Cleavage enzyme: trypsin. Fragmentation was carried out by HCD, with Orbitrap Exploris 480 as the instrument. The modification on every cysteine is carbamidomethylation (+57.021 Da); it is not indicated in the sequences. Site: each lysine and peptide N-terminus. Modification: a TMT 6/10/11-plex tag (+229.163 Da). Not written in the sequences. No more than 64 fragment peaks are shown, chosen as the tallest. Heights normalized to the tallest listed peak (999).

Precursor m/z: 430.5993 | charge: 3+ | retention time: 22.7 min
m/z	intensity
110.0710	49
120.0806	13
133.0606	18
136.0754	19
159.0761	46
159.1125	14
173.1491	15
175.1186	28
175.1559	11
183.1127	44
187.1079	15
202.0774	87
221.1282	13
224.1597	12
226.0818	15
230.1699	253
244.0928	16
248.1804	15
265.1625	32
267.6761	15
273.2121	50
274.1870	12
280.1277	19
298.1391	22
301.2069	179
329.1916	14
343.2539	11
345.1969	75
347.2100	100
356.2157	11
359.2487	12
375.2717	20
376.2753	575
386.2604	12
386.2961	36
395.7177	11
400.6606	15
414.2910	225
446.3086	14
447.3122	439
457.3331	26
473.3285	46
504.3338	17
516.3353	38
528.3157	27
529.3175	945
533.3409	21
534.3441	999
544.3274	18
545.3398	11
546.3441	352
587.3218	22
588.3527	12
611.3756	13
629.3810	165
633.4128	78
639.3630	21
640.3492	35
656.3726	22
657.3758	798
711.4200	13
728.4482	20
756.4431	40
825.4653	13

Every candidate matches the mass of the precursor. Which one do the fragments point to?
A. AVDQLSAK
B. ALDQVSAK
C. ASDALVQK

Which one? B, ALDQVSAK.

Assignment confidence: 0.99
Peak labels: {"y(1)": 376.2753, "y(2)": 447.3122, "y(2)²⁺": 224.1597, "y(3)": 534.3441, "y(3)²⁺": 267.6761, "y(4)": 633.4128, "b(1)": 301.2069, "b(2)": 414.2910, "b(3)": 529.3175, "b(4)": 657.3758, "b(5)": 756.4431, "y(1)-NH3": 359.2487, "y(3)-H2O": 516.3353, "b(4)-H2O": 639.3630, "b(4)-NH3": 640.3492, "b(6)-H2O": 825.4653, "a(1)": 273.2121, "a(2)": 386.2961, "a(4)": 629.3810, "a(5)": 728.4482, "SA internal": 159.0761, "VS-CO internal": 159.1125, "VS internal": 187.1079, "DQ internal": 244.0928, "cleaved tag": 230.1699}